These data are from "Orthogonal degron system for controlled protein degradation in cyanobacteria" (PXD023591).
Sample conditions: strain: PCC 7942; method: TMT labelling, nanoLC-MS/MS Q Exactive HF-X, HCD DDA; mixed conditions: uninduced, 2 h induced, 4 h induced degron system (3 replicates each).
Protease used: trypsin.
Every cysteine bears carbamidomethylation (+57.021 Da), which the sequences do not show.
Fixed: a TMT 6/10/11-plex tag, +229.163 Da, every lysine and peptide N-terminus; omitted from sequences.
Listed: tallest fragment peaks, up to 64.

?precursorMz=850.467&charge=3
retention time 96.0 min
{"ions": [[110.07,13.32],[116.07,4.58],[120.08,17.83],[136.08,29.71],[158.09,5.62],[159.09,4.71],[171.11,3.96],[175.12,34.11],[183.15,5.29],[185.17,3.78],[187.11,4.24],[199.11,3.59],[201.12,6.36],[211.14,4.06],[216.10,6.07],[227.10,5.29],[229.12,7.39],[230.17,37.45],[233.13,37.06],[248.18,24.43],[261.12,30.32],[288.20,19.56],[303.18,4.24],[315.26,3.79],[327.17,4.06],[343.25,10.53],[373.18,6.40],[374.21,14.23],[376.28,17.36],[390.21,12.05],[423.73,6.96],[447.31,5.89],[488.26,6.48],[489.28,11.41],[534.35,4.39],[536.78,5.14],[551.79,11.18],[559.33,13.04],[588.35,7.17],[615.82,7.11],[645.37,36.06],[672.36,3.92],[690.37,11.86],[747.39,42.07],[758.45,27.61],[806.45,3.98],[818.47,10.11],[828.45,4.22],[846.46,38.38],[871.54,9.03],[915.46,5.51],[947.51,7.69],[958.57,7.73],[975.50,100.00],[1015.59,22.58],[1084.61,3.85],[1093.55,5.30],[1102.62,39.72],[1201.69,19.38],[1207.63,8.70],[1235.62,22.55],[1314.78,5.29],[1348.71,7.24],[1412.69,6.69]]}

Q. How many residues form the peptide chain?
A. Residues: 22.

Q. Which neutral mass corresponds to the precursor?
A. 2548.379 Da; that is (m/z − 1.00728) times 3.

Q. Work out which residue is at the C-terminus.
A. That is arginine (R).

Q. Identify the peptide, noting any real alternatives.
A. LSEMGVEPYLVSGSLIGVVSQR
ID confidence: almost certain

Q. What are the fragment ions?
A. 175.12 is y1, 303.18 is y2, 390.21 is y3, 489.28 is y4, 588.35 is y5, 645.37 is y6, 758.45 is y7, 871.54 is y8, 958.57 is y9, 1015.59 is y10, 1102.62 is y11, 1201.69 is y12, 1314.78 is y13, 343.25 is b1, 559.33 is b3, 690.37 is b4, 747.39 is b5, 846.46 is b6, 975.50 is b7, 1235.62 is b9, 1348.71 is b10, 158.09 is y1-NH3, 373.18 is y3-NH3, 1084.61 is y11-H2O, 672.36 is b4-H2O, 828.45 is b6-H2O, 315.26 is a1, 818.47 is a6, 947.51 is a7, 1207.63 is a9, 171.11 is internal IG, 187.11 is internal VS, 199.11 is internal EP-CO, 201.12 is internal SL, 216.10 is internal SQ, 227.10 is internal EP, 229.12 is internal VE, 233.13 is internal PY-CO, 261.12 is internal PY, 374.21 is internal PYL, 136.08 is Y immonium, 230.17 is tag ion